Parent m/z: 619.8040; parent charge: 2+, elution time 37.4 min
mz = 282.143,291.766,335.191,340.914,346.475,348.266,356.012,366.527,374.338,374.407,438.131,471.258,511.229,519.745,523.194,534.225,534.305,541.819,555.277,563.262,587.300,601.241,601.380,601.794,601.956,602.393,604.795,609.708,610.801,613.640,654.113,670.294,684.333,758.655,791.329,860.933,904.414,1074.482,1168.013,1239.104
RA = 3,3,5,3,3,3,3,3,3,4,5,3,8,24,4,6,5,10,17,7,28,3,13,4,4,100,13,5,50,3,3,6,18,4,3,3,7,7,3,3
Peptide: LSPRDDGYSTK, probability 99%
PTMs: none
Theoretical neutral mass: 1237.5939 Da
Precursor mass error: -0.3 ppm
Stretches of unproven order: P3-D6, G7-Y8, S9-K11
Assignments:
| m/z | ion |
|---|---|
| 335.191 | y3 |
| 511.229 | y9-NH3++ |
| 519.745 | y9++ |
| 555.277 | y5 |
| 563.262 | y10++ |
| 610.801 | precursor-H2O++ |
| 684.333 | b6 |
| 904.414 | b8 |
| 1074.482 | b10-H2O |

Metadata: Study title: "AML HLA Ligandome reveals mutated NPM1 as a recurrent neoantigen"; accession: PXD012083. The sample was prepared from Homo sapiens. Recorded for this sample: material: peripheral blood mononuclear cells; clinical group: acute myeloid leukemia; extract: HLA-bound peptides (immunoprecipitation). No protease was added before measurement. The peptide ions were fragmented by CID.